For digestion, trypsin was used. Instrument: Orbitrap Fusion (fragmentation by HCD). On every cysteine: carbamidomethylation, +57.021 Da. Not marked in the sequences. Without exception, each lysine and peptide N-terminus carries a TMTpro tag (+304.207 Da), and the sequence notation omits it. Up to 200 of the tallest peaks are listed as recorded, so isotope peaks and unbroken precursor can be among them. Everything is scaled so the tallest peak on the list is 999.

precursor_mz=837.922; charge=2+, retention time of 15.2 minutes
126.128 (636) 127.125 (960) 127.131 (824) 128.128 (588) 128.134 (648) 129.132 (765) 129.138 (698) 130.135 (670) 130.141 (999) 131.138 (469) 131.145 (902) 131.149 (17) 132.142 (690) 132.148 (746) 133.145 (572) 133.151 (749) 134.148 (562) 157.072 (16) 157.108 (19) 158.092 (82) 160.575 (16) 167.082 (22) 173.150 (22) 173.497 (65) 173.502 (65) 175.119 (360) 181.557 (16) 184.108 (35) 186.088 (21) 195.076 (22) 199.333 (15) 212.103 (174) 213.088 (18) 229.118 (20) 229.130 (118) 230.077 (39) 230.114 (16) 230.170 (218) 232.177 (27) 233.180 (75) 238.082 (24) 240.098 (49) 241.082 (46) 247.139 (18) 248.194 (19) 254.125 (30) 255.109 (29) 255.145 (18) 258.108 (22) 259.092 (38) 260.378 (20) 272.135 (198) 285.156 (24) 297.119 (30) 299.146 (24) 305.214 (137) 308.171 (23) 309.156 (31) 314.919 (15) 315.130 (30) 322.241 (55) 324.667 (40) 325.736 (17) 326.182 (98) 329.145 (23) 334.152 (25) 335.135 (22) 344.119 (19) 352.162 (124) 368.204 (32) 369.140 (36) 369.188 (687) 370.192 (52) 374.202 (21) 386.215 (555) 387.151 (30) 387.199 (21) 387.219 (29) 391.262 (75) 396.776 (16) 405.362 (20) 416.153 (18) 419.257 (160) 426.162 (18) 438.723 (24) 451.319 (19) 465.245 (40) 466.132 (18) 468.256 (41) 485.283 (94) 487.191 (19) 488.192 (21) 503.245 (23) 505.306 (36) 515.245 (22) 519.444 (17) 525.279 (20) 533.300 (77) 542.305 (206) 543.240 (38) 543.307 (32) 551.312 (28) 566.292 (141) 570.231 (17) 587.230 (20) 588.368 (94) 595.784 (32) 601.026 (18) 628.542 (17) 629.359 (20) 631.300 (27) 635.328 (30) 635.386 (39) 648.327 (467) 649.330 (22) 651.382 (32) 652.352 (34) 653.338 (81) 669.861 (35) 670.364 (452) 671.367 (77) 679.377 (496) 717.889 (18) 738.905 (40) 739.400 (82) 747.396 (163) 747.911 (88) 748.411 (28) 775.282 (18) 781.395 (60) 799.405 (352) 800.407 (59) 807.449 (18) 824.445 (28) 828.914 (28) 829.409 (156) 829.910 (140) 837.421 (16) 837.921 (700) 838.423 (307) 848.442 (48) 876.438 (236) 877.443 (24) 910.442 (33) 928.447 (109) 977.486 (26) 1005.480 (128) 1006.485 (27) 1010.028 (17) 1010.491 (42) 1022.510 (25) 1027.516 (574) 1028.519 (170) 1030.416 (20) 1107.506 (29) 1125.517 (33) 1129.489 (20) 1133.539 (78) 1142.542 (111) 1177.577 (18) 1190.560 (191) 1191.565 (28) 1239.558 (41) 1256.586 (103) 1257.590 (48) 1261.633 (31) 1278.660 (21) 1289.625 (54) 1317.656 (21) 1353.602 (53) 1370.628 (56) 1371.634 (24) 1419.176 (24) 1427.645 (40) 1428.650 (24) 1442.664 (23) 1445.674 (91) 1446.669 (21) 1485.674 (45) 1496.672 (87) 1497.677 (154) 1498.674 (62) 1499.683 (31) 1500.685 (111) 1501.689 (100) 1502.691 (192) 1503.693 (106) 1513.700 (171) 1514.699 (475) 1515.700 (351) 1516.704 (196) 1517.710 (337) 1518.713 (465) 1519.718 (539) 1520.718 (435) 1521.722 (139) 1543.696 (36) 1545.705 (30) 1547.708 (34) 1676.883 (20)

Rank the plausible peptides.
NNDVEEQGVPNR - confident

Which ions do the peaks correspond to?
y1 +R: 175.12
y3 +PN: 386.22
y4 +V: 485.28
y5 +G: 542.31
y6 +Q: 670.36
y7 +E: 799.41
y8 +E: 928.45
y9 +V: 1027.52
y10 +D: 1142.54
y11 +N: 1256.59
b1 +N: 419.26
b2 +N: 533.30
b3 +D: 648.33
b4 +V: 747.40
b5 +E: 876.44
b6 +E: 1005.48
b7 +Q: 1133.54
b8 +G: 1190.56
b9 +V: 1289.63
y1-H2O: 157.11
y1-NH3: 158.09
y2-NH3: 272.14
y3-H2O: 368.20
y3-NH3: 369.19
y4-NH3: 468.26
y5-NH3: 525.28
y6-NH3: 653.34
y7-H2O: 781.40
y8-H2O: 910.44
y9-NH3: 1010.49
y10-NH3: 1125.52
y11-NH3: 1239.56
b3-NH3: 631.30
a1: 391.26
a2: 505.31
a5: 848.44
a6: 977.49
a9: 1261.63
p-H2O++: 828.91
p-NH3++: 829.41
p++: 837.92
int PN-CO: 184.11
int QG: 186.09
int PN: 212.10
int VE: 229.12
int ND: 230.08
int EQ-CO: 230.11
int EQ-H2O: 240.10
int EE-H2O: 241.08
int EQ: 258.11
int EE: 259.09
int QGV: 285.16
int EQG-H2O: 297.12
int EQG: 315.13
int NDV: 329.15
int EEQ-H2O: 369.14
int EEQ: 387.15
whole tag: 305.21
reporter: 126.13
reporter: 127.13
reporter: 127.13
reporter: 128.13
reporter: 128.13
reporter: 129.13
reporter: 129.14
reporter: 130.14
reporter: 130.14
reporter: 131.14
reporter: 131.15
reporter: 131.15
reporter: 132.14
reporter: 132.15
reporter: 133.15
reporter: 133.15
reporter: 134.15
y3-NH3 iso1: 370.19
y3 iso1: 387.22
y5 iso1: 543.31
b3 iso1: 649.33
y6 iso1: 671.37
y7 iso1: 800.41
p-NH3++ iso1: 829.91
p++ iso1: 838.42
b5 iso1: 877.44
b6 iso1: 1006.49
y9 iso1: 1028.52
b8 iso1: 1191.57
y11 iso1: 1257.59

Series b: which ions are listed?
b1, b2, b3, b4, b5, b6, b7, b8 and b9.

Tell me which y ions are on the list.
y1, y3, y4, y5, y6, y7, y8, y9, y10 and y11.

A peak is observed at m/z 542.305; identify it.
It is y5 at m/z 542.305: the last 5 residues (GVPNR), charge 1+.

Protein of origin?
Golgi integral membrane protein 4 (Golim4, Q5BJK8), residues 610 to 621; the same sequence is also encoded elsewhere (other genes: 1).